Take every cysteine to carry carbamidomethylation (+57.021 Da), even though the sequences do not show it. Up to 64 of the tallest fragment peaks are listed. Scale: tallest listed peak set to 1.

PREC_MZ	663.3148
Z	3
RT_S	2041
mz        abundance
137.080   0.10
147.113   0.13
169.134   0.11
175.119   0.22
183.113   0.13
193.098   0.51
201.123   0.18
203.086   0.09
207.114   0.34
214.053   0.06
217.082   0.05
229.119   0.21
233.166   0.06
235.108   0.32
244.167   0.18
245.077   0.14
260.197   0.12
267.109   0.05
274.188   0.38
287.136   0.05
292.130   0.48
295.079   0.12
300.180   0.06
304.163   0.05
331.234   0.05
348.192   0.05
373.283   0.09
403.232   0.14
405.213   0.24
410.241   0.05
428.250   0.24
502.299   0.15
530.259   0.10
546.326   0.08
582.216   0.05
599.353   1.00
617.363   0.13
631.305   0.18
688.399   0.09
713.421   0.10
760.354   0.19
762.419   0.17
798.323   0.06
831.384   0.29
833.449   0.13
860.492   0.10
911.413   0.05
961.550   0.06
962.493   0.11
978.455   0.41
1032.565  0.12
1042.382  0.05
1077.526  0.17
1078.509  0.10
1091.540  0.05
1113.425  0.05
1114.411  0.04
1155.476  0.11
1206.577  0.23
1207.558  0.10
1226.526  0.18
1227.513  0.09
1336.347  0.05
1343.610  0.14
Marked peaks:
175.12,y(1) +R
274.19,y(2) +V
403.23,y(3) +E
502.30,y(4) +V
599.35,y(5) +P
300.18,y(5)(2+)
762.42,y(6) +Y
833.45,y(7) +A
962.49,y(8) +E
1077.53,y(9) +D
1206.58,y(10) +E
1343.61,y(11) +H
229.12,b(2) +ID
911.41,b(8)
1155.48,b(10) +DE
1226.53,b(11) +A
530.26,y(9)-H2O(2+)
201.12,a(2)
Best hit: IDESSLHEDEAYPVEVR
Posterior probability: 99%
Mods: none; Formula: C85H130N22O33; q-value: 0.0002; Protein: Phenol 2-monooxygenase (SMACR_03046, A0A8S8ZU06); Residues: 143-159; Taxon: Sordaria macrospora; Neutral mass: 1986.923 Da; Order not fixed by the main ion series: I1-D2, E3-L6

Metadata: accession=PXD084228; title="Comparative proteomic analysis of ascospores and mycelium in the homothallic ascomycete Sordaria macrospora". The sample under study is from Sordaria macrospora. Peptides were generated by digestion with trypsin. The peptide ions were fragmented by HCD; the mass spectrometer was Q Exactive HF.